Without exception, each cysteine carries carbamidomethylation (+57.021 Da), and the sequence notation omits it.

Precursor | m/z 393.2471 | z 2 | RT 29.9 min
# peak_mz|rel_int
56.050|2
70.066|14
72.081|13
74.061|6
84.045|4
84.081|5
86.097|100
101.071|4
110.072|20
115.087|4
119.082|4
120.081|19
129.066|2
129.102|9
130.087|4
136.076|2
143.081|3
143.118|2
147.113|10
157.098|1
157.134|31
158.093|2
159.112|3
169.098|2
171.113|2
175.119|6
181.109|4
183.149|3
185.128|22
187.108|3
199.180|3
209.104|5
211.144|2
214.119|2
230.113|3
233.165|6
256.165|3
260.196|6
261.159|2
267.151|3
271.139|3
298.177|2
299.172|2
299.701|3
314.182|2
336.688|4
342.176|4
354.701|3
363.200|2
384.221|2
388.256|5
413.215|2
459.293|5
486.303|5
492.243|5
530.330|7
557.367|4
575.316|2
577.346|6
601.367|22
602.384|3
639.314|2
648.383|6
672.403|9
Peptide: LAAAAGALK (firm, 99%)
Calculated mass: 784.4807 Da | Matched intensity: 57% | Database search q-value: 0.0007 | Neutral mass: 784.480 Da | Residues the ladder does not order: G6-A7
Ion assignments:
- imm K-NH3, 84.081
- imm L/I, 86.097
- int(AG-CO), 101.071
- int(AA-CO), 115.087
- int(AG), 129.066
- y1-H2O, 129.102
- y1-NH3, 130.087
- int(AA), 143.081
- y1, 147.113
- a2, 157.134
- b2, 185.128
- int(AAA), 214.119
- b3, 256.165
- y2, 260.196
- int(AAAG), 271.139
- y4, 388.256
- y5, 459.293
- y6, 530.330
- y7, 601.367
- y8, 672.403

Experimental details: The sample was prepared from Methylocystis hydrogenophila. The sample: strain: SC2; material: cells. Proteolysis: trypsin. The instrument was Q Exactive.